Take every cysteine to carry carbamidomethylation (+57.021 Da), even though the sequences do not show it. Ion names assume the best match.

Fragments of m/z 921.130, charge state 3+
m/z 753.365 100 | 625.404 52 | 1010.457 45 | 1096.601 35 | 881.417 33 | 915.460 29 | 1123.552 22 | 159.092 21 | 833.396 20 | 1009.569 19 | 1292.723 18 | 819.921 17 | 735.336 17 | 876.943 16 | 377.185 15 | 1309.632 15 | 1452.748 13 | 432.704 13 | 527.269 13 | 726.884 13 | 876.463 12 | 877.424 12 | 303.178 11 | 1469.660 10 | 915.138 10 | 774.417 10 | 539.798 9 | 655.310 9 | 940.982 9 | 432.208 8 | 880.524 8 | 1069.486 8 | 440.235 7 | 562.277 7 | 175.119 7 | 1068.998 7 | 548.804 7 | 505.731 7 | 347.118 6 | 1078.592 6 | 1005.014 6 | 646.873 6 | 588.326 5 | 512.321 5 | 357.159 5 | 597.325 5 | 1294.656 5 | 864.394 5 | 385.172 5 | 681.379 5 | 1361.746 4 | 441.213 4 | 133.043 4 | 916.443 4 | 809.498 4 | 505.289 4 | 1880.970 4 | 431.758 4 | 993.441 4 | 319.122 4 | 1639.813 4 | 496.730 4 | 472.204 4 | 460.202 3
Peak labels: y1 +R = 175.119, y2 +Q = 303.178, y3 +H = 440.235, y4 +S = 527.269, y6 +PE = 753.365, y6^2 = 377.185, y7 +Q = 881.417, y7^2 = 441.213, y8 +E = 1010.457, y8^2 = 505.731, y9 +L = 1123.552, y9^2 = 562.277, y10 +W = 1309.632, y10^2 = 655.310, y11 +C = 1469.660, y11^2 = 735.336, y13^2 +PV = 833.396, y18^2 = 1068.998, b4 = 512.321, b5 +L = 625.404, b7 +PS = 809.498, b8 +A = 880.524, b9 +E = 1009.569, b9^2 = 505.289, b10 +S = 1096.601, b10^2 = 548.804, b11^2 +P = 597.325, b12 +V = 1292.723, b12^2 = 646.873, b13 +C = 1452.748, b13^2 = 726.884, b14^2 +W = 819.921, b15^2 +L = 876.463, b16 +E = 1880.970, b16^2 = 940.982, b17^2 +Q = 1005.014, y7-17 = 864.394, y7-18^2 = 432.208, y7-17^2 = 432.704, y8-17 = 993.441, y8-18^2 = 496.730, b8-18^2 = 431.758, b10-18 = 1078.592, b10-18^2 = 539.798, b11-18^2 = 588.326, parent-18^3 = 915.138, parent-17^3 = 915.460, int CW-28 = 319.122, int CW = 347.118, int PVC = 357.159, int PSAE = 385.172, int CWL = 460.202, int PSAES = 472.204, imm(C(cam)) = 133.043, imm(W) = 159.092
Likeliest peptide: RLELLPSAESPVCWLEQPESHQR, probability 0.99
Explained intensity: 92%
Measured neutral mass: 2760.368 Da

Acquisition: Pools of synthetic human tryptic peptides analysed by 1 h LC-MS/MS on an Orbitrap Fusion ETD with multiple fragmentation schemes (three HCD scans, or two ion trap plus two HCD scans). The data were collected using HCD fragmentation. No biological sample was used; the peptides were synthesised.